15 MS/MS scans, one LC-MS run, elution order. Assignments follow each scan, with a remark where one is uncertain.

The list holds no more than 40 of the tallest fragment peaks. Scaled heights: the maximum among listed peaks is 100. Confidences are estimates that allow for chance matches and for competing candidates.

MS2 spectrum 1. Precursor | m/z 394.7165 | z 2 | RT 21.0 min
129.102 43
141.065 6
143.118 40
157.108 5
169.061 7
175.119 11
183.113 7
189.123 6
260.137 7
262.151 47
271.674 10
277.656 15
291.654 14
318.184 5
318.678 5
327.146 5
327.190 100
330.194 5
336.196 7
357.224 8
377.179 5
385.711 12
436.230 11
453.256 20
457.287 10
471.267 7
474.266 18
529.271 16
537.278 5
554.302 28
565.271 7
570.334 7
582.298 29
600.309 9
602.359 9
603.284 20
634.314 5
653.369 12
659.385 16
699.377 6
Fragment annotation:
mz,ion
582.30,b5-H2O
453.26,b4-H2O
474.27,y4
659.39,y6
291.65,b5-H2O^2+
385.71,p-H2O^2+
600.31,b5
602.36,y5
471.27,b4
169.06,b2-H2O
699.38,b6
189.12,y2
330.19,y6^2+
Best hit: EGKREVA, 0.99

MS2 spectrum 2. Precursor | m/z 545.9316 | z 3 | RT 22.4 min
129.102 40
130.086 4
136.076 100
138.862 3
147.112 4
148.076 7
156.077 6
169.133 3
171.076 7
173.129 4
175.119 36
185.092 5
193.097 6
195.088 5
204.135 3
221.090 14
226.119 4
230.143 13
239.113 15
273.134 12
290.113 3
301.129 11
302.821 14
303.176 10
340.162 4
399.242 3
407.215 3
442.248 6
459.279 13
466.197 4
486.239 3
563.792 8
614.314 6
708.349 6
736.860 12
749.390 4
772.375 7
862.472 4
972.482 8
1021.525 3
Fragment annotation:
mz,ion
136.08,immonium Y
175.12,y1
239.11,internal TH
221.09,b2
230.14,y3^2+
459.28,y3
736.86,y13^2+
972.48,y8-NH3
563.79,y9^2+
772.38,y6-NH3
442.25,y3-NH3
708.35,y12^2+
193.10,a2
614.31,y10^2+
340.16,internal TTH
290.11,b3-H2O
Best hit: YGSTTHTVNTDQRR, 0.90

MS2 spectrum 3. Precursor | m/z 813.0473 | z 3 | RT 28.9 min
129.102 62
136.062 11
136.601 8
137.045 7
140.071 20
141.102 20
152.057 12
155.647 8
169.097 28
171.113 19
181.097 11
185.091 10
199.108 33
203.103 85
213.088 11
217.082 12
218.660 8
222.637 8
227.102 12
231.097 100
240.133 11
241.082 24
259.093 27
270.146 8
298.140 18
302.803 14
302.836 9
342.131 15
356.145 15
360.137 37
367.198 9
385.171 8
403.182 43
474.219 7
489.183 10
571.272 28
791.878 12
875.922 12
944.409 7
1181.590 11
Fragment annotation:
mz,ion
231.10,b2
203.10,a2
403.18,y4
360.14,b3
199.11,internal PT
169.10,internal PA
571.27,y6
259.09,internal EE
241.08,internal EE-H2O
141.10,internal PA-CO
171.11,internal PT-CO
298.14,internal APE
356.15,internal EEP
342.13,b3-H2O
875.92,y17^2+
791.88,y15^2+
217.08,y2-H2O
227.10,internal EP
213.09,b2-H2O
181.10,internal PT-H2O
240.13,internal APA
489.18,b4
367.20,internal PTPA
270.15,internal TPA
385.17,y4-H2O
474.22,y5
Best hit: TEEEPTPAPEEKAEEAKPAPAES, 0.90

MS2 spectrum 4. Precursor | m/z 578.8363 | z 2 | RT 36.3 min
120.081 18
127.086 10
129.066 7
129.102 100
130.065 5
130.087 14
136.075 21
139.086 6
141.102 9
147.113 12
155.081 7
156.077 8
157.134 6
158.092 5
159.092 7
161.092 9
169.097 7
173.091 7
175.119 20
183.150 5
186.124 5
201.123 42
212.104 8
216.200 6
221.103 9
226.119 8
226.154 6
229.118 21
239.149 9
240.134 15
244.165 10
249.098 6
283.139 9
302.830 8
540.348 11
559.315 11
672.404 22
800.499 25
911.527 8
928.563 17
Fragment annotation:
mz,ion
201.12,a2
800.50,y7
672.40,y6
229.12,b2
928.56,y8
559.32,y5
161.09,y2
911.53,y8-NH3
Best hit: VEQKIRELAA, 0.99

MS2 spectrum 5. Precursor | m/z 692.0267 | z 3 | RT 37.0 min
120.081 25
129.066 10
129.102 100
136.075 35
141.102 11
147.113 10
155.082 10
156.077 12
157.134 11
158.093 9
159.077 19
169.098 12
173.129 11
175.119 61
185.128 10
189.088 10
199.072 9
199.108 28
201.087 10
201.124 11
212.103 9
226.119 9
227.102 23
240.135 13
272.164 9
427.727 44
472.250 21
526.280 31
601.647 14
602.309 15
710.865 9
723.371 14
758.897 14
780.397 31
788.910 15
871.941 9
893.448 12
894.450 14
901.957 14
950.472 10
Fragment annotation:
mz,ion
175.12,y1
427.73,y7^2+
780.40,y14-NH3^2+
472.25,y4
159.08,b2
788.91,y14^2+
602.31,b12-NH3^2+
901.96,y16^2+
893.45,y16-NH3^2+
950.47,b18^2+
158.09,y1-NH3
272.16,b3
Best hit: TGLPEPPTRAAEPERPAER, 0.90

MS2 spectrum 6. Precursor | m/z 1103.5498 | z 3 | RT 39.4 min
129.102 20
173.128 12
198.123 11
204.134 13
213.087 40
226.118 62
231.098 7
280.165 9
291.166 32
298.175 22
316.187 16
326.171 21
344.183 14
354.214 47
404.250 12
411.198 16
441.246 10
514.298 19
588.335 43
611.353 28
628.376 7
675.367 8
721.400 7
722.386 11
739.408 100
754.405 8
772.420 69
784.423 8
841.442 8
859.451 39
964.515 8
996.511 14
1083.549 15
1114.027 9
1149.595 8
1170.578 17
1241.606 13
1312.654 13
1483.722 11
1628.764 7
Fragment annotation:
mz,ion
772.42,y8
226.12,internal PQ
354.21,internal PQK
588.34,y6
213.09,b2-H2O
859.45,y9
291.17,y3
611.35,internal PQKSGL
298.18,internal SIP
326.17,b3-H2O
129.10,y1-H2O
1170.58,y12
411.20,internal QPQG
316.19,a3
1083.55,y11
344.18,b3
996.51,y10
1241.61,y13
204.13,y2
1312.65,y14
404.25,y4
198.12,internal PQ-CO
441.25,internal PQKS
280.17,internal SIP-H2O
1114.03,y23^2+
841.44,b8
675.37,y7
754.41,y8-H2O
784.42,b7
231.10,b2
Best hit: [Acetyl]-TSIPQKSGLQPQGQSTSTQAASSHSPSPSLSGK, 0.99

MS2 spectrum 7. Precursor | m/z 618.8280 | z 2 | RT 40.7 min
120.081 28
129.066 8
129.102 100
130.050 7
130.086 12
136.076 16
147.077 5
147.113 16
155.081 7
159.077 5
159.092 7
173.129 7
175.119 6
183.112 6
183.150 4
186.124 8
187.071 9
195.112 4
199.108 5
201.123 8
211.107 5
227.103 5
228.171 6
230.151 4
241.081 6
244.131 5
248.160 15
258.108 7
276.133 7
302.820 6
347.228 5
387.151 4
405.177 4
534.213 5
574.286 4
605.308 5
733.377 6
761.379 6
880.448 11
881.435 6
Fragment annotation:
mz,ion
129.10,y1-H2O
120.08,immonium F
147.11,y1
248.16,y2
130.09,y1-NH3
880.45,y7
201.12,a2
130.05,b1
761.38,b6
733.38,y6
347.23,y3
605.31,y5
211.11,b2-H2O
230.15,y2-H2O
387.15,internal QEE
405.18,internal FQE
Best hit: [Acetyl]-SVKFQEEVTK, 0.99

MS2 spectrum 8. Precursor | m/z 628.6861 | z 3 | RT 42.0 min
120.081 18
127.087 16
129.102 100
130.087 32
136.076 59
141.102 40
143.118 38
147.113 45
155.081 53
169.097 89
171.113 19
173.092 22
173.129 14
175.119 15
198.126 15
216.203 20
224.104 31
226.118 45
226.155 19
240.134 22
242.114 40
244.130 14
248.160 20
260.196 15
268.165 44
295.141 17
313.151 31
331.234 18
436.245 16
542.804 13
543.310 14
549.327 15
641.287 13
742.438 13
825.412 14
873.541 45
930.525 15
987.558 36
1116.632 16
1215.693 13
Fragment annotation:
mz,ion
129.10,y1-H2O
147.11,y1
226.12,internal TAA-H2O
873.54,y8
268.17,internal PAV
242.11,b3-H2O
130.09,y1-NH3
313.15,b4-H2O
240.13,internal AAP
248.16,y2
436.25,y4
1116.63,y10
549.33,y5
244.13,internal TAA
1215.69,y11
Best hit: ASTAAPAVVDQPKVLSTTK, 0.90

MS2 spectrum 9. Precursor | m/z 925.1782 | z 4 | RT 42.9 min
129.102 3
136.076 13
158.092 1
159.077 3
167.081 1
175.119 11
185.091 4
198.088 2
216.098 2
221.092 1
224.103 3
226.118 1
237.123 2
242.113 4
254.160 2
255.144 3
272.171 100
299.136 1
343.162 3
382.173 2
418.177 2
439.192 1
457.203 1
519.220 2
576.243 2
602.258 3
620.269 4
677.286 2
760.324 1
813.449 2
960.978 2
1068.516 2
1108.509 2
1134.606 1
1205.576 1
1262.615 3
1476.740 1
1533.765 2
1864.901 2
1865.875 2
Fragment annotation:
mz,ion
272.17,y2
136.08,immonium Y
175.12,y1
242.11,b3-H2O
620.27,b7-H2O
255.14,y2-NH3
159.08,b2
343.16,b4-H2O
677.29,b8-H2O
1533.77,y14
254.16,y2-H2O
960.98,y18^2+
813.45,y7
198.09,internal TGG-H2O
216.10,internal TGG
1068.52,y21^2+
1108.51,b13-H2O
457.20,b6-H2O
1476.74,y13
158.09,y1-NH3
221.09,internal GY
Best hit: GTTTGGYGTGTTAGDTYGSASSNVGPHDSNIANKLDPR, 0.60

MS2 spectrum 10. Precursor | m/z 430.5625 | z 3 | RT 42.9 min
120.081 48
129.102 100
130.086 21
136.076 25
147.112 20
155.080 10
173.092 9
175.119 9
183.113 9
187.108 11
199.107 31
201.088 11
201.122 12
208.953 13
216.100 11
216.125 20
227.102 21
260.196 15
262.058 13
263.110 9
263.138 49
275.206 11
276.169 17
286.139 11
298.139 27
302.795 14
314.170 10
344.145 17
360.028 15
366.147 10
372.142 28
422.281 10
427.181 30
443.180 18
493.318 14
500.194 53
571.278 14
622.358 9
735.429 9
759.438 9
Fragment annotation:
mz,ion
129.10,y1-H2O
120.08,immonium F
130.09,y1-NH3
147.11,y1
493.32,y4
275.21,y2
422.28,y3
735.43,y6
622.36,y5
Best hit: GAPEAEIEAFKK, 0.99

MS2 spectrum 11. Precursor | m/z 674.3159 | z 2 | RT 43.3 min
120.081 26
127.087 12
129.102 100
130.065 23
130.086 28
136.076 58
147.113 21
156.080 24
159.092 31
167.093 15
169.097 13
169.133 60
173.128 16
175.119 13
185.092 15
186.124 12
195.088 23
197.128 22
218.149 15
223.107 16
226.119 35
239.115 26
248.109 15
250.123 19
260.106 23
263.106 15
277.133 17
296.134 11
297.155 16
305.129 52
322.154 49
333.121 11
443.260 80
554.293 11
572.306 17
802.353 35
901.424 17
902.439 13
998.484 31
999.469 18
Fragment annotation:
mz,ion
129.10,y1-H2O
443.26,y4
136.08,immonium Y
322.15,a2
802.35,y7
159.09,immonium W
998.48,y9
130.09,y1-NH3
147.11,y1
572.31,y5
901.42,y8
297.16,internal PQA
218.15,y2
554.29,y5-H2O
Best hit: WYPVDDEPQAK, 0.99

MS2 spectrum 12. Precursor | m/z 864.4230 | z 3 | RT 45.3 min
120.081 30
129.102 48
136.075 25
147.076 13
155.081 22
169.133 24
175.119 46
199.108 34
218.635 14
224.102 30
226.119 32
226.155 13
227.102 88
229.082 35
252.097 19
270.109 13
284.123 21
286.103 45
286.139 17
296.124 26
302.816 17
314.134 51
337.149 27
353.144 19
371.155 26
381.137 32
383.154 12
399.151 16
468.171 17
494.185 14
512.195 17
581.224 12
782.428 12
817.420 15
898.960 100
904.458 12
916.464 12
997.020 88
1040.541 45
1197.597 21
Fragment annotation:
mz,ion
898.96,y16^2+
997.02,y18^2+
227.10,internal PE
314.13,internal PES
175.12,y1
1040.54,y19^2+
286.10,b3
229.08,b2
199.11,internal TP
226.12,internal PQ
120.08,immonium F
296.12,internal PES-H2O
371.16,internal GPES
155.08,internal GP
1197.60,y11-NH3
284.12,internal GPE
512.20,b5
399.15,internal DGPE
817.42,y7
494.19,b5-H2O
270.11,internal DGP
383.15,b4
581.22,b6-H2O
904.46,y8
Best hit: [Acetyl]-ADGPESPVPQQQTPGRSPFQNGVR, 0.90

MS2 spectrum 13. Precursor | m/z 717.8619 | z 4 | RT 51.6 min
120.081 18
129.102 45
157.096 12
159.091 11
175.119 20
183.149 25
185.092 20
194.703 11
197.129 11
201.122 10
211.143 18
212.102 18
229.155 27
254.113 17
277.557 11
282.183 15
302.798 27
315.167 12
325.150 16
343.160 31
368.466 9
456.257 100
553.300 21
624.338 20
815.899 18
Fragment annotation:
mz,ion
456.26,y4
343.16,b4
183.15,internal PL-CO
553.30,b6
175.12,y1
185.09,b2
624.34,b7
120.08,immonium F
211.14,internal PL
815.90,y14^2+
254.11,b3-H2O
325.15,b4-H2O
282.18,internal APL
315.17,a4
157.10,a2
Best hit: PSSAPLAGTANGTLNANDNITRFEPPSR, 0.90

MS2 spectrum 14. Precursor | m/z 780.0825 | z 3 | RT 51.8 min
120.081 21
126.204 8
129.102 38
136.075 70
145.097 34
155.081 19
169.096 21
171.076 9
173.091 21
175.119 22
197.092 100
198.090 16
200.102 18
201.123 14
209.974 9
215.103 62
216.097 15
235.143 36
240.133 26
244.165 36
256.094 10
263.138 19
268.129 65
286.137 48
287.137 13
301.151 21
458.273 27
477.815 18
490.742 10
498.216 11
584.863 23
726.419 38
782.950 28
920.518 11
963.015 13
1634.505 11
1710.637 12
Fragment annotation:
mz,ion
197.09,b2-H2O
268.13,b3-H2O
215.10,b2
286.14,b3
726.42,y13^2+
145.10,internal TA-CO
782.95,y14^2+
458.27,y4
584.86,y10^2+
175.12,y1
169.10,internal PA
301.15,internal TAQ
173.09,internal TA
155.08,internal TA-H2O
477.82,y8^2+
200.10,internal AQ
216.10,internal QS
963.02,y18^2+
287.14,internal AQS
498.22,internal PADVD
Best hit: [Acetyl]-ATAQSGTDLPADVDLVKRPVSR, 0.90

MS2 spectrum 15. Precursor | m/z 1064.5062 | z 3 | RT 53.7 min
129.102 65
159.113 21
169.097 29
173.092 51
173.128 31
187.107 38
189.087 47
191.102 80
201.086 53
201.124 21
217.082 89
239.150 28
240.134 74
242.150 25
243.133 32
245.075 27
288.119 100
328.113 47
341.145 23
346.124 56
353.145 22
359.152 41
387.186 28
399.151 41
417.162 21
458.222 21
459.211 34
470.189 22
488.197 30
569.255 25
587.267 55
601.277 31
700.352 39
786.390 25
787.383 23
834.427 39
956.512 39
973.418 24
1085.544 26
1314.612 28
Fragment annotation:
mz,ion
288.12,y3-H2O
217.08,internal SE
191.10,y2
240.13,b3-H2O
346.12,internal SEE
587.27,b6
201.09,internal AE
173.09,y2-H2O
189.09,internal SE-CO
328.11,internal SEE-H2O
834.43,y8
700.35,b7
956.51,b9
187.11,b2
243.13,internal EL
173.13,internal SI-CO
169.10,b2-H2O
387.19,b4
1314.61,b12
245.08,internal ED
1085.54,b10
569.26,b6-H2O
242.15,internal LQ
458.22,b5
159.11,a2
417.16,y4-H2O
201.12,internal SI
Best hit: VSAEAELKQENDATADVSEELQKASIEDTA, 0.90

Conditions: The sample: material: conidial surface peptides (trypsin shaving); medium: potato dextrose agar. Enzyme: trypsin. Tandem mass spectra were obtained on Q Exactive HF.